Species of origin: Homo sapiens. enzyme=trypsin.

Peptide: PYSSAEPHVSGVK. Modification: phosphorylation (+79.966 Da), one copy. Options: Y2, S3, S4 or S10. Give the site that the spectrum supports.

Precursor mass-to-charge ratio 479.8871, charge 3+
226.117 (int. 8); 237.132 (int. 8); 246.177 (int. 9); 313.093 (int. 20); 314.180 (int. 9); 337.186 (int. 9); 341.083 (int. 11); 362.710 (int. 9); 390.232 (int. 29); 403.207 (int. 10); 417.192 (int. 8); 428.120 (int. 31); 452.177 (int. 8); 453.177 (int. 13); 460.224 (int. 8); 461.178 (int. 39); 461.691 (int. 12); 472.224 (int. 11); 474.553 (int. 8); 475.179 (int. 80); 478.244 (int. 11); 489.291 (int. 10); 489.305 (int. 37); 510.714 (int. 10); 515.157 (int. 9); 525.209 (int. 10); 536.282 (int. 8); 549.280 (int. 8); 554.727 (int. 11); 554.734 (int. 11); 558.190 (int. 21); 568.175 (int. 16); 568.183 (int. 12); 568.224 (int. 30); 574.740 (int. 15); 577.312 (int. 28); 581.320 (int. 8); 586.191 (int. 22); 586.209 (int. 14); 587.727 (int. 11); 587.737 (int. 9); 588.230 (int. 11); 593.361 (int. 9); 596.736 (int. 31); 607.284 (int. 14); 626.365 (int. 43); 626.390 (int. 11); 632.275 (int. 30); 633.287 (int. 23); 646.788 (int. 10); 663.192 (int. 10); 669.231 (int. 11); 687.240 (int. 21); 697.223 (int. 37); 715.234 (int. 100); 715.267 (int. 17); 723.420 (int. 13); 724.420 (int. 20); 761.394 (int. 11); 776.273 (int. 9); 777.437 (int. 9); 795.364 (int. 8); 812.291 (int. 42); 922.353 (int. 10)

Site assignment: Y2 (PY[Phospho]SSAEPHVSGVK). There is a fit between b2 at 341.083 and y11 2+ at 549.280 and Y2, and none between b2 at 341.083 and y11 2+ at 549.280 and S3. Looking at b2 at 341.083, b3 at 428.120 and y11 2+ at 549.280, the match is with Y2, not with S4. There is a fit between b8 2+ at 475.179, y6 at 626.365 and b6 at 715.234 and Y2, and none between b8 2+ at 475.179, y6 at 626.365 and b6 at 715.234 and S10.

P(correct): 0.99
Fragment ions:
246.177	y2
313.093	a2
341.083	b2
390.232	y4
428.120	b3
475.179	b8 2+
478.244	int(PHVSG)
489.305	y5
515.157	b4
549.280	y11 2+
568.183	b5-H2O
568.224	b10 2+
577.312	int(PHVSGV)
586.191	b5
587.737	b11-H2O 2+
596.736	b11 2+
626.365	y6
687.240	a6
697.223	b6-H2O
715.234	b6
723.420	y7
812.291	b7